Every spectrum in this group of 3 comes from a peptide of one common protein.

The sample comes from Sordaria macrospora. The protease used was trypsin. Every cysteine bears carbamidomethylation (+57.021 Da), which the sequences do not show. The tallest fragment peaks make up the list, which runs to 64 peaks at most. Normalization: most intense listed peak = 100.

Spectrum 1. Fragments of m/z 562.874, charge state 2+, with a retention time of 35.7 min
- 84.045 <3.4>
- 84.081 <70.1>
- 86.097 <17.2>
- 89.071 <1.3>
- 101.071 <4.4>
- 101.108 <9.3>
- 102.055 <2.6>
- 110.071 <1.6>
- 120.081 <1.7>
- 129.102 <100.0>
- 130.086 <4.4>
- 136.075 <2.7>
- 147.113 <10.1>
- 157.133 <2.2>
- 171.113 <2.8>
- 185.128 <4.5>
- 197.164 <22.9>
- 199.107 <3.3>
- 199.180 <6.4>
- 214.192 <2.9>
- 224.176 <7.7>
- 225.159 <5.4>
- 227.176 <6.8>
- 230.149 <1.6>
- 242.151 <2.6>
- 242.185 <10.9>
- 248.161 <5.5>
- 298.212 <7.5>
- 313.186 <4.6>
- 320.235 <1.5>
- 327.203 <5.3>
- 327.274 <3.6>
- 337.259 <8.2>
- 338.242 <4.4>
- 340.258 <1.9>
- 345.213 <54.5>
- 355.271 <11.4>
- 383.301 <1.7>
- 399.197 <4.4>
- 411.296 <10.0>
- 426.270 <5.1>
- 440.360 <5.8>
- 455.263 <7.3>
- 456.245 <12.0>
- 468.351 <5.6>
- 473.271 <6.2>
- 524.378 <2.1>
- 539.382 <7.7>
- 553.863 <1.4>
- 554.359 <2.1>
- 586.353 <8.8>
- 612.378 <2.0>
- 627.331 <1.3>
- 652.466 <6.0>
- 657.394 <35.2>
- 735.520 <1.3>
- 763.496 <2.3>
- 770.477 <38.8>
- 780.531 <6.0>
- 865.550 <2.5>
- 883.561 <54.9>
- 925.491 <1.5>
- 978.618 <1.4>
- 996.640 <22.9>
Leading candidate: KLLIAIQPTK
Estimated confidence: 0.99
Fragment annotation: 147.113 -> y1 | 248.161 -> y2 | 345.213 -> y3 | 473.271 -> y4 | 586.353 -> y5 | 657.394 -> y6 | 770.477 -> y7 | 883.561 -> y8 | 996.640 -> y9 | 242.185 -> b2 | 355.271 -> b3 | 468.351 -> b4 | 539.382 -> b5 | 652.466 -> b6 | 780.531 -> b7 | 978.618 -> b9 | 129.102 -> y1-H2O | 130.086 -> y1-NH3 | 230.149 -> y2-H2O | 327.203 -> y3-H2O | 455.263 -> y4-H2O | 456.245 -> y4-NH3 | 865.550 -> y8-H2O | 224.176 -> b2-H2O | 225.159 -> b2-NH3 | 337.259 -> b3-H2O | 338.242 -> b3-NH3 | 763.496 -> b7-NH3 | 101.108 -> a1 | 214.192 -> a2 | 327.274 -> a3 | 440.360 -> a4 | 553.863 -> parent-H2O 2+ | 554.359 -> parent-NH3 2+ | 157.133 -> internal IA-CO | 171.113 -> internal PT-CO | 185.128 -> internal IA | 199.107 -> internal PT | 199.180 -> internal LL-CO | 227.176 -> internal LL | 242.151 -> internal IQ | 298.212 -> internal LIA | 313.186 -> internal AIQ | 340.258 -> internal LLI | 411.296 -> internal LLIA | 426.270 -> internal IAIQ | 84.045 -> immonium Q-NH3 | 84.081 -> immonium K-NH3 | 86.097 -> immonium L/I | 101.071 -> immonium Q

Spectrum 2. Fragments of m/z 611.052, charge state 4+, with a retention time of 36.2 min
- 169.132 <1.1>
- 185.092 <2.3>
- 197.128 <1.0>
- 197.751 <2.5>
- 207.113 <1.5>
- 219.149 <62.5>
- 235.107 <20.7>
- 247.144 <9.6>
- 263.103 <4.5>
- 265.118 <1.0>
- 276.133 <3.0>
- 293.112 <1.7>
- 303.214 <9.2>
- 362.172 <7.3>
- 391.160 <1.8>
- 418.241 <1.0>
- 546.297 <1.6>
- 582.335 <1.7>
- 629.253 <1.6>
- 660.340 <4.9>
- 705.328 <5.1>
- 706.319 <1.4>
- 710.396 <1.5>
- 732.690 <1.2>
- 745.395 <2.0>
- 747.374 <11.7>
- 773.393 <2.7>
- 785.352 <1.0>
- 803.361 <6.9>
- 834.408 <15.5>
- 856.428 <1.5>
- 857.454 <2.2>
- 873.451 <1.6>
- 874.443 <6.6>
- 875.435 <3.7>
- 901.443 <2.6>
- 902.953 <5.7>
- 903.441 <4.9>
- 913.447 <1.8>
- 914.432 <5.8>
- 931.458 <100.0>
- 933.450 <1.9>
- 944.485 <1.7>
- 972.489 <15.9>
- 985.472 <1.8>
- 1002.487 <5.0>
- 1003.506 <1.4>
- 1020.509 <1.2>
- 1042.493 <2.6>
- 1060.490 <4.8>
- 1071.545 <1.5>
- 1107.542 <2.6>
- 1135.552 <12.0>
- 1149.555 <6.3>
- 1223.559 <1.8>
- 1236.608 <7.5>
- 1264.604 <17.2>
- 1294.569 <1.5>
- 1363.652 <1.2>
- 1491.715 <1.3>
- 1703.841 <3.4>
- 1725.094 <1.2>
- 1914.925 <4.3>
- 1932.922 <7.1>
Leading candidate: FVDFQTGRPVAYEPSSNQDRK
Estimated confidence: 0.99
Fragment annotation: 303.214 -> y2 | 418.241 -> y3 | 546.297 -> y4 | 660.340 -> y5 | 747.374 -> y6 | 834.408 -> y7 | 931.458 -> y8 | 1060.490 -> y9 | 1223.559 -> y10 | 1703.841 -> y15 | 902.953 -> y16 2+ | 1932.922 -> y17 | 247.144 -> b2 | 362.172 -> b3 | 913.447 -> y8-H2O | 914.432 -> y8-NH3 | 1042.493 -> y9-H2O | 1914.925 -> y17-H2O | 933.450 -> b8-H2O | 219.149 -> a2 | 169.132 -> internal PV-CO | 185.092 -> internal PS | 197.128 -> internal PV | 207.113 -> internal AY-CO | 235.107 -> internal AY | 263.103 -> internal DF | 265.118 -> internal YE-CO | 276.133 -> internal FQ | 293.112 -> internal YE | 391.160 -> internal DFQ | 629.253 -> internal PSSNQD

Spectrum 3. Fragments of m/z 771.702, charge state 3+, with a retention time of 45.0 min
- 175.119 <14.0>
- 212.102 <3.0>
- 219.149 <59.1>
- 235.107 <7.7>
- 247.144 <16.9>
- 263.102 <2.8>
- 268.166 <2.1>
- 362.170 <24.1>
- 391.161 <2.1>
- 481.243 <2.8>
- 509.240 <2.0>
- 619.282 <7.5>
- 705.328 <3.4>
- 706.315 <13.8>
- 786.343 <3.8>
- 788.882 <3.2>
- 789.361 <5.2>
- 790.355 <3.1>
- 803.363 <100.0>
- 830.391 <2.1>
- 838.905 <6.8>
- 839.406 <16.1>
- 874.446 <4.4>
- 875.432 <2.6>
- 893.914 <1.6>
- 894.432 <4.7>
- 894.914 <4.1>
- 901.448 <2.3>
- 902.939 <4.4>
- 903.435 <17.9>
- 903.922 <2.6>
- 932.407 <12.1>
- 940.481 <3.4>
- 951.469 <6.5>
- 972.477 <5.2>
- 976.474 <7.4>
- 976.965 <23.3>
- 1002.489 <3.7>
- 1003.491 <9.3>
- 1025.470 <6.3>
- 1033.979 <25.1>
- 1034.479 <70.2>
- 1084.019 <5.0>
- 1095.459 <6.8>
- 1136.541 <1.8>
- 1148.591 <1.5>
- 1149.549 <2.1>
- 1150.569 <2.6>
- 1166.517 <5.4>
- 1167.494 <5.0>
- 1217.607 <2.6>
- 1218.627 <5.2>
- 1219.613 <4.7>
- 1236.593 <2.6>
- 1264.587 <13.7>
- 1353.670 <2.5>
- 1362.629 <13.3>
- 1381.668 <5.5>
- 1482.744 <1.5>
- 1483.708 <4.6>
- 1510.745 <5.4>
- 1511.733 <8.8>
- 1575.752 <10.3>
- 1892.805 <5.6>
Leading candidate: FVDFQTGRPVAYEPSSNQDR
Estimated confidence: 0.99
Fragment annotation: 175.119 -> y1 | 619.282 -> y5 | 706.315 -> y6 | 803.363 -> y7 | 932.407 -> y8 | 1095.459 -> y9 | 1166.517 -> y10 | 1362.629 -> y12 | 1575.752 -> y14 | 838.905 -> y15 2+ | 902.939 -> y16 2+ | 976.474 -> y17 2+ | 1033.979 -> y18 2+ | 247.144 -> b2 | 362.170 -> b3 | 509.240 -> b4 | 951.469 -> b8 | 1218.627 -> b11 | 1510.745 -> b13 | 786.343 -> y7-NH3 | 830.391 -> y15-NH3 2+ | 1025.470 -> y18-NH3 2+ | 839.406 -> b15-NH3 2+ | 219.149 -> a2 | 481.243 -> a4 | 1482.744 -> a13 | 235.107 -> internal AY | 263.102 -> internal DF | 268.166 -> internal PVA | 391.161 -> internal DFQ

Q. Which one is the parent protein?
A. Amine oxidase domain-containing protein (SMACR_05649, A0A8S8ZDI6).

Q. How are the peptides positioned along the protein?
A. FVDFQTGRPVAYEPSSNQDR (128-147), FVDFQTGRPVAYEPSSNQDRK (128-148), KLLIAIQPTK (297-306).

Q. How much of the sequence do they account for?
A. Residues covered: 31; residues in the protein: 485; coverage: 6%.